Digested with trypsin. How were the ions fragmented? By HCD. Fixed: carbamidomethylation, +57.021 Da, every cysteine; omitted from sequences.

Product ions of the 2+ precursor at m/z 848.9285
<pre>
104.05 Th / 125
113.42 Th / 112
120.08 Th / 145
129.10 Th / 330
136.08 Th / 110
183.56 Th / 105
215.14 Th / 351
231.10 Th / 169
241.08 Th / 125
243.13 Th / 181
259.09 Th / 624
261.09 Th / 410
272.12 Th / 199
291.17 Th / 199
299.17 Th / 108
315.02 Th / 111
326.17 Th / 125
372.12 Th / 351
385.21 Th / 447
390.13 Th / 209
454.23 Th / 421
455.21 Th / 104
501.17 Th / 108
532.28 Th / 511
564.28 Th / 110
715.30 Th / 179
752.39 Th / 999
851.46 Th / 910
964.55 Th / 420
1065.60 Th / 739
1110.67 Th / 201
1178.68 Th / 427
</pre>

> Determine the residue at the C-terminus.
That is lysine (K).

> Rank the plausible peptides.
EEMELTLVGLQYSGK (0.99)

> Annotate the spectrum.
104.05 is immonium M; 129.10 is y1-H2O; 136.08 is immonium Y; 215.14 is LT internal; 231.10 is a2; 241.08 is b2-H2O; 243.13 is EL internal; 259.09 is b2; 261.09 is EM internal; 291.17 is y3; 299.17 is GLQ internal; 372.12 is b3-H2O; 390.13 is b3; 454.23 is y4; 501.17 is b4-H2O; 564.28 is y5-H2O; 715.30 is b6-H2O; 752.39 is y7; 851.46 is y8; 964.55 is y9; 1065.60 is y10; 1178.68 is y11

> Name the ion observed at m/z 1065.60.
m/z 1065.60 = y10; the last 10 residues (TLVGLQYSGK), charge 1+.